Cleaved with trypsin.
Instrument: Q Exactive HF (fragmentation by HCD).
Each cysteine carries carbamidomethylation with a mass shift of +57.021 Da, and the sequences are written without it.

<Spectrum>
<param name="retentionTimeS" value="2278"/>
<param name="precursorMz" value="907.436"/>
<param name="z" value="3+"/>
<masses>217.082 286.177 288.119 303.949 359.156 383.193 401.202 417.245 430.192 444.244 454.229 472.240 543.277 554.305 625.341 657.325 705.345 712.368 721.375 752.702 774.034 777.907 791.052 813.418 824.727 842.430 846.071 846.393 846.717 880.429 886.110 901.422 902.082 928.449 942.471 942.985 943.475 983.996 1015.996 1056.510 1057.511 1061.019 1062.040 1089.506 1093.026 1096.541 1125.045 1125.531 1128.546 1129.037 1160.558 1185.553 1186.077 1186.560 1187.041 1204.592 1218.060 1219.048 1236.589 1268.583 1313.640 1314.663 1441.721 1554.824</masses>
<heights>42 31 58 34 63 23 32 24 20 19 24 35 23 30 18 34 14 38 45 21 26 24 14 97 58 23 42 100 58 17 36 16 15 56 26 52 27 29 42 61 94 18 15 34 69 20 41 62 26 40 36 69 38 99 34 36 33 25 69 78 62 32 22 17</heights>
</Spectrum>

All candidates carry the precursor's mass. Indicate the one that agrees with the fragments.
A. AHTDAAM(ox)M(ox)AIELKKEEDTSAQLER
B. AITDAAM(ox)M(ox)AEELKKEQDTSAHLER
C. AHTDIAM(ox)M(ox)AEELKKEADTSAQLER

It's B: AITDAAM(ox)M(ox)AEELKKEQDTSAHLER. b and y ions that find a matching peak: 2 for A, 26 for B and 3 for C.

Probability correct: 99%
Annotation: 217.082 is int. TD, 286.177 is b3, 288.119 is int. TDA, 359.156 is int. TDAA, 383.193 is b4-H2O, 401.202 is b4, 417.245 is y3, 444.244 is a5, 454.229 is b5-H2O, 472.240 is b5, 543.277 is b6, 554.305 is y4, 625.341 is y5, 657.325 is y11++, 712.368 is y6, 721.375 is y12++, 777.907 is y13++, 813.418 is y7, 842.430 is y14++, 901.422 is prec-H2O+++, 928.449 is y8, 942.471 is y16++, 983.996 is y17-CH4SO++, 1015.996 is y17++, 1056.510 is y9, 1057.511 is y18-CH4SO++, 1089.506 is y18++, 1093.026 is y19-CH4SO++, 1125.045 is y19++, 1128.546 is y20-CH4SO++, 1160.558 is y20++, 1185.553 is y10, 1186.560 is y10 M+1, 1218.060 is y21++, 1236.589 is y22-CH4SO++, 1268.583 is y22++, 1313.640 is y11, 1441.721 is y12, 1554.824 is y13